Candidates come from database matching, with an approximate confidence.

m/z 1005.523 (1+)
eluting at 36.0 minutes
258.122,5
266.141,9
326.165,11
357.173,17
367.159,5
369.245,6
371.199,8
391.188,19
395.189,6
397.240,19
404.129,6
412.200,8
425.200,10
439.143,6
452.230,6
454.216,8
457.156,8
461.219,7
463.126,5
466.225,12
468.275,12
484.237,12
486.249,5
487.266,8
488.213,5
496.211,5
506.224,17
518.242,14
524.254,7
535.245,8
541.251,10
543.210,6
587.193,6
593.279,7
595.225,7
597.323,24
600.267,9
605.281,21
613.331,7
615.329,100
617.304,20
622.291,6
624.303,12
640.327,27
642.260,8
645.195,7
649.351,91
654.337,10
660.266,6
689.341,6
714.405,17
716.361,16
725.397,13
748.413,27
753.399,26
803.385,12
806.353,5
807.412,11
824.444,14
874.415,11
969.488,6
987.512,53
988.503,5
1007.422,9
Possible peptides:
#1 QEVPSVLAY (prob. 98%)
Explained intensity: 38%
Bonds covered: 7 of 8
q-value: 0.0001
Taxon: Homo sapiens
Residues whose order the peaks leave open: Q1-E2
Marked peaks:
258.122,5 = unknown
266.141,9 = unknown
326.165,11 = internal-EVP
357.173,17 = b3
367.159,5 = unknown
369.245,6 = unknown
371.199,8 = unknown
391.188,19 = unknown
395.189,6 = unknown
397.240,19 = internal-PSVL
404.129,6 = unknown
412.200,8 = unknown
425.200,10 = unknown
439.143,6 = unknown
452.230,6 = unknown
454.216,8 = b4
457.156,8 = unknown
461.219,7 = unknown
463.126,5 = unknown
466.225,12 = unknown
468.275,12 = internal-PSVLA
484.237,12 = unknown
486.249,5 = unknown
487.266,8 = unknown
488.213,5 = unknown
496.211,5 = unknown
506.224,17 = unknown
518.242,14 = unknown
524.254,7 = unknown
535.245,8 = unknown
541.251,10 = b5
543.210,6 = unknown
587.193,6 = unknown
593.279,7 = unknown
595.225,7 = unknown
597.323,24 = unknown
600.267,9 = unknown
605.281,21 = unknown
613.331,7 = unknown
615.329,100 = unknown
617.304,20 = unknown
622.291,6 = b6-18
624.303,12 = unknown
640.327,27 = b6
642.260,8 = unknown
645.195,7 = unknown
649.351,91 = y6
654.337,10 = unknown
660.266,6 = unknown
689.341,6 = unknown
714.405,17 = unknown
716.361,16 = unknown
725.397,13 = unknown
748.413,27 = y7
753.399,26 = b7
803.385,12 = unknown
806.353,5 = unknown
807.412,11 = b8-17
824.444,14 = b8
874.415,11 = unknown
969.488,6 = unknown
987.512,53 = precursor-18
988.503,5 = precursor-17
1007.422,9 = unknown

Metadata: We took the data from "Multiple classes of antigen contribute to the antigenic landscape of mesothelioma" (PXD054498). The sample is from Homo sapiens. Experimental condition: material: pleural effusion cells; clinical group: epithelioid malignant pleural mesothelioma; extract: HLA class I peptides (W6/32 immunoprecipitation). The spectra come from peptides that were not subjected to protease digestion. The instrument used was Bruker Daltonics timsTOF series.